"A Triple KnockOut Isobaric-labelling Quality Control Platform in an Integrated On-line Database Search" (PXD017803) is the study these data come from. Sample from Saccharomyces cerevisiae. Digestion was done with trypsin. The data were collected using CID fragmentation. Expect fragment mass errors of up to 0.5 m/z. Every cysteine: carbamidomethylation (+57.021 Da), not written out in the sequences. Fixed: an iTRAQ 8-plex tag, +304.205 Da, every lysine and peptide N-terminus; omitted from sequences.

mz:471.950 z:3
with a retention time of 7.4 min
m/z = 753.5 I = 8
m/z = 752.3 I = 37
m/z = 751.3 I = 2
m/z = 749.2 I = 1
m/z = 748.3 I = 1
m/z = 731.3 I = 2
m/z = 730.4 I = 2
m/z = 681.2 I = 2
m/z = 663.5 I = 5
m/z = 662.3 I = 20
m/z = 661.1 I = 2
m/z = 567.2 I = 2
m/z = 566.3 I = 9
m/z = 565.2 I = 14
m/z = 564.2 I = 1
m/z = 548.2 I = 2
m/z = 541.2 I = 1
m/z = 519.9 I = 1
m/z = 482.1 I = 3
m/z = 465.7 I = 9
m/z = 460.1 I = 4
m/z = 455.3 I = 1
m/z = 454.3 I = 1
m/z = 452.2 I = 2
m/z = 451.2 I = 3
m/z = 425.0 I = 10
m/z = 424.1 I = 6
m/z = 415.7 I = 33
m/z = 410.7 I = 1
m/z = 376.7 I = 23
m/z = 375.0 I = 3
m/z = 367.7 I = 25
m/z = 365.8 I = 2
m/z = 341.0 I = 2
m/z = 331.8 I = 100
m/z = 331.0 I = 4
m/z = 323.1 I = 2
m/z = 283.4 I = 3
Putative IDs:
#1 FQTAPNK | confident
Calculated mass: 1412.8237 Da | Matched intensity: 72% | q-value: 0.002 | Protein: Fumarate hydratase, mitochondrial (FUM1, P08417) | Taxon: Saccharomyces cerevisiae | Order not fixed by the main ion series: F1-A4
Matched peaks: 331.8 = y3++; 367.7 = y4++ or b4-H2O++; 376.7 = b4++; 424.1 = a1; 425.0 = b5++; 451.2 = y1; 548.2 = y2-NH3; 565.2 = y2; 662.3 = y3; 663.5 = y3 isotope; 752.3 = b4; 753.5 = b4 isotope